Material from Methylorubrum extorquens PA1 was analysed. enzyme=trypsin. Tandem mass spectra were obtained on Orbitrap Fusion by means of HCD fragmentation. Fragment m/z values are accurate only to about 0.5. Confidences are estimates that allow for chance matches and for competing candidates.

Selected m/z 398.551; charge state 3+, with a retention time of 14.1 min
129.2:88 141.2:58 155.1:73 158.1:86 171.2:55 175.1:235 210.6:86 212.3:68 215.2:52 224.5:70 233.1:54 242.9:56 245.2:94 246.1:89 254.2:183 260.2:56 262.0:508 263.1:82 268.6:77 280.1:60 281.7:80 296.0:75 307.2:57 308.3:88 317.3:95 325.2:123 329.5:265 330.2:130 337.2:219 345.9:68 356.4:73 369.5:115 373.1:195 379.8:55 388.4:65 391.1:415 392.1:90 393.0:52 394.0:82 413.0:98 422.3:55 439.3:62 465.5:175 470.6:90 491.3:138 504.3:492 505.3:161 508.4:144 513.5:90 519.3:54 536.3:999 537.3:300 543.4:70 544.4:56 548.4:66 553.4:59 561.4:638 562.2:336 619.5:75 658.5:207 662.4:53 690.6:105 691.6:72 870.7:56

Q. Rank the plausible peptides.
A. APRPNPGLESR
Confidence: 0.99

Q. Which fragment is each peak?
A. 141.2 [a2+], 158.1 [y1-NH3+], 175.1 [y1+], 245.2 [y2-NH3+], 262.0 [y2+], 268.6 [b5++], 307.2 [b3-H2O+], 308.3 [b3-NH3+ or b6-H2O++], 317.3 [b6++], 325.2 [b3+], 345.9 [b7++], 391.1 [y3+], 392.1 [y3+ M+1], 422.3 [b4+], 504.3 [y4+], 505.3 [y4+ M+1], 513.5 [y9++], 536.3 [b5+], 537.3 [b5+ M+1], 561.4 [y5+], 658.5 [y6+], 690.6 [b7+]

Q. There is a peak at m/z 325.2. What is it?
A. mz=325.2; ion=b3+; description=the first 3 residues (APR), charge 1+

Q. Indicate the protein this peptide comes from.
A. NYN domain-containing protein (BK022_10455, A0A1S1P6F0), residues 194 to 204 (shared; other genes: 1).

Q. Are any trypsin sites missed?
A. The peptide contains none.

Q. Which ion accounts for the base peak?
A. The ion observed at m/z 536.3 is b5+. It represents the first 5 residues (APRPN), charge 1+.